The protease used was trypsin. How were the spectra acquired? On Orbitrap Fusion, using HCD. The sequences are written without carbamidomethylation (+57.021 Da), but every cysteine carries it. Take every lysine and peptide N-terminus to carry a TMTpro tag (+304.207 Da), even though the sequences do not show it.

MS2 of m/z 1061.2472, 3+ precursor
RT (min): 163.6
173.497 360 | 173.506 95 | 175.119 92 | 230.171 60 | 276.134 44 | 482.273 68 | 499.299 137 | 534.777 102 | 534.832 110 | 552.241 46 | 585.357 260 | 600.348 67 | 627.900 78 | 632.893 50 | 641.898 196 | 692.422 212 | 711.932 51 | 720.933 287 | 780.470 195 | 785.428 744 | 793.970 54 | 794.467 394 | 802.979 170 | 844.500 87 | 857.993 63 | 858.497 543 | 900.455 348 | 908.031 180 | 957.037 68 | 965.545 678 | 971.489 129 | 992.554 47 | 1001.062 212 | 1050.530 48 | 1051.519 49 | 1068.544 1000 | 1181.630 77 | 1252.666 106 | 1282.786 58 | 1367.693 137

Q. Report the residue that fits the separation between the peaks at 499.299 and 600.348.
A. That is a gap of 101.049, so it matches threonine (T) (residue mass 101.048).

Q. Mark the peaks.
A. 175.119 = y1 | 276.134 = int(FQ) | 482.273 = y4-NH3 | 499.299 = y4 | 534.777 = y10^2+ | 534.832 = b4^2+ | 585.357 = b5^2+ | 600.348 = y5 | 632.893 = b6-H2O^2+ | 641.898 = b6^2+ | 692.422 = b7^2+ | 711.932 = b8-H2O^2+ | 720.933 = b8^2+ | 785.428 = y7 | 794.467 = b9^2+ | 858.497 = b10^2+ | 900.455 = y8 | 908.031 = b11^2+ | 957.037 = b12-NH3^2+ | 965.545 = b12^2+ | 971.489 = y9 | 992.554 = b13-NH3^2+ | 1001.062 = b13^2+ | 1050.530 = y10-H2O | 1051.519 = y10-NH3 | 1068.544 = y10 | 1181.630 = y11 | 1252.666 = y12 | 1282.786 = b6 | 1367.693 = y13

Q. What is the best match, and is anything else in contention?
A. TKTETITGFQVDAIPAN[Deamidated]GQTPVQR (98%)

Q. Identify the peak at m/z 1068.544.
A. At m/z 1068.544: y10, corresponding to the last 10 residues (PANGQTPVQR), charge 1+.

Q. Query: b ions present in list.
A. b4, b5, b6, b7, b8, b9, b10, b11, b12 and b13.